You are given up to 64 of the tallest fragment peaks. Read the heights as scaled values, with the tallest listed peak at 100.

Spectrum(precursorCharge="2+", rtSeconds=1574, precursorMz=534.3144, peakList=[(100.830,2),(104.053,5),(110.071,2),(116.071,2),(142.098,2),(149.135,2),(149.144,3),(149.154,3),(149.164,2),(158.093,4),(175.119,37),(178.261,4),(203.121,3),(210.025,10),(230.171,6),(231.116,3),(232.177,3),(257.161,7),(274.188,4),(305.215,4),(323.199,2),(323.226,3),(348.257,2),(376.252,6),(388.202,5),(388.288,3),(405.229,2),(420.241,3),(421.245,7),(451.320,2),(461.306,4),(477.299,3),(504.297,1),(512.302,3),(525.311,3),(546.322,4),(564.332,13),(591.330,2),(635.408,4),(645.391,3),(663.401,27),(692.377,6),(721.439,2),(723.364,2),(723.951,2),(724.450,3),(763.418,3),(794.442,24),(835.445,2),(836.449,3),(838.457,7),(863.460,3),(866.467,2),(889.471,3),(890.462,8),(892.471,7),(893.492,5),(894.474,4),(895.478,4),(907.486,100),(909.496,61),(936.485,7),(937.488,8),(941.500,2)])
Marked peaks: 175.12 y1, 274.19 y2, 405.23 y3, 504.30 y4, 591.33 y5, 692.38 y6, 376.25 b1, 477.30 b2, 564.33 b3, 663.40 b4, 794.44 b5, 158.09 y1-NH3, 257.16 y2-NH3, 388.20 y3-NH3, 546.32 b3-H2O, 645.39 b4-H2O, 348.26 a1, 635.41 a4, 525.31 prec-H2O++, 104.05 immonium M, 305.22 whole tag
ID: [+304.2071]-ATSVMVR [high]
Modifications: a TMTpro tag on the N-terminus; Chemical formula: C39[13C]7H83N11[15N]2O13S; Monoisotopic mass: 1066.6130 Da; Bond coverage: 6 of 6; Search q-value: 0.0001; From protein: Haloacid dehalogenase-like hydrolase domain-containing protein 2 (Hdhd2, Q3UGR5); Location: 37-43

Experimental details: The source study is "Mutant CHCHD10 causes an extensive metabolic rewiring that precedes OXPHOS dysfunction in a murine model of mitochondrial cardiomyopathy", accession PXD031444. Origin (species): Mus musculus. The sample: material: heart. The peptides result from digestion with trypsin. Instrument = Orbitrap Fusion Lumos; fragmentation = HCD.